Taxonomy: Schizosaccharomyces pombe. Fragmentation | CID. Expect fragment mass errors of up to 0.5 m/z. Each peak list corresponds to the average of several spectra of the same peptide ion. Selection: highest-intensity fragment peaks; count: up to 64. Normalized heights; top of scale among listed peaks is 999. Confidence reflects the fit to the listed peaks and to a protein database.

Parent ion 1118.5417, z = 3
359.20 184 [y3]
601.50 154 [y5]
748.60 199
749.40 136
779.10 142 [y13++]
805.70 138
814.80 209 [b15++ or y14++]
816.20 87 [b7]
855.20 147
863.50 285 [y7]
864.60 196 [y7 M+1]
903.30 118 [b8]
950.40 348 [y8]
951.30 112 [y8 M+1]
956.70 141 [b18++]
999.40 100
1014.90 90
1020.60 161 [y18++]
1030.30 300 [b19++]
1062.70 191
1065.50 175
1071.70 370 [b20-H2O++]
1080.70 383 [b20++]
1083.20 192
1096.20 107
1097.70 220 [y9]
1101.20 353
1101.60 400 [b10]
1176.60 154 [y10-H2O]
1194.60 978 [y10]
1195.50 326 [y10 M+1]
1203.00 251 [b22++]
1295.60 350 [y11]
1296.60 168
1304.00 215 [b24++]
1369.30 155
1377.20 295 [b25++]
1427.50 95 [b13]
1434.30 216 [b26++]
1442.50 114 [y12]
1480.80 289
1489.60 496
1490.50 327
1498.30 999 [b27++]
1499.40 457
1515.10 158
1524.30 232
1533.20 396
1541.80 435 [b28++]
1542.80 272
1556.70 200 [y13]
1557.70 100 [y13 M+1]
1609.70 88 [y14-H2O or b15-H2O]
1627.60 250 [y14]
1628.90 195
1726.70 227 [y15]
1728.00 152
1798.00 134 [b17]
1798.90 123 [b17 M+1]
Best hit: VSTHVEYSPTNVLSIVANM(+15.99)TPFSDFNQSPR
Probability: 0.99
Species: Schizosaccharomyces pombe
Residues the ladder does not order: V1-Y7, P9-T10, N11-V12, S14-I15, P29-R30